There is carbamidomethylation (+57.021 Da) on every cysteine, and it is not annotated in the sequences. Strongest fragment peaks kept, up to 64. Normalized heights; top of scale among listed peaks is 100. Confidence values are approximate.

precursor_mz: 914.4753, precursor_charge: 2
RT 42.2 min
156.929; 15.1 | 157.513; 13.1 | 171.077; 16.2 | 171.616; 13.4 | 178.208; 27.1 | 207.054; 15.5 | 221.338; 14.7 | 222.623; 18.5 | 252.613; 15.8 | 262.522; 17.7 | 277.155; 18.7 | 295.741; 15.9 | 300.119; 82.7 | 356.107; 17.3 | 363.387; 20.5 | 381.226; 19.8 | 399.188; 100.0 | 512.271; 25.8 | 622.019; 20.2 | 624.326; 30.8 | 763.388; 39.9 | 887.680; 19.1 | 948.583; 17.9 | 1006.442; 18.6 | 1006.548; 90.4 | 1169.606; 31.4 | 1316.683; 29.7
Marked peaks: y3 = 381.226, y5 = 624.326, y9 = 1006.548, y10 = 1169.606, y11 = 1316.683, b2 = 171.077, b3 = 300.119, b4 = 399.188, b5 = 512.271
Assignment: (+42.01)-GAEVLFYPTAIGWHPK, probable
Modified residues: acetylation on the N-terminus
Elemental formula: C89H126N20O22
Calculated mass: 1826.9356 Da
Bonds covered: 8 of 15
Protein: Nitrilase/cyanide hydratase and apolipoprotein N-acyltransferase (Fjoh_3416, A5FEE2)
Observed mass: 1826.936 Da
Order not fixed by the main ion series: G1-A2, P8-I11, G12-W13, H14-K16

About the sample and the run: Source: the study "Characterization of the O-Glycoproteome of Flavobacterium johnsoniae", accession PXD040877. Material from Flavobacterium johnsoniae UW101 was analysed. Proteins were cut into peptides with trypsin. Data acquired on Orbitrap Fusion Lumos.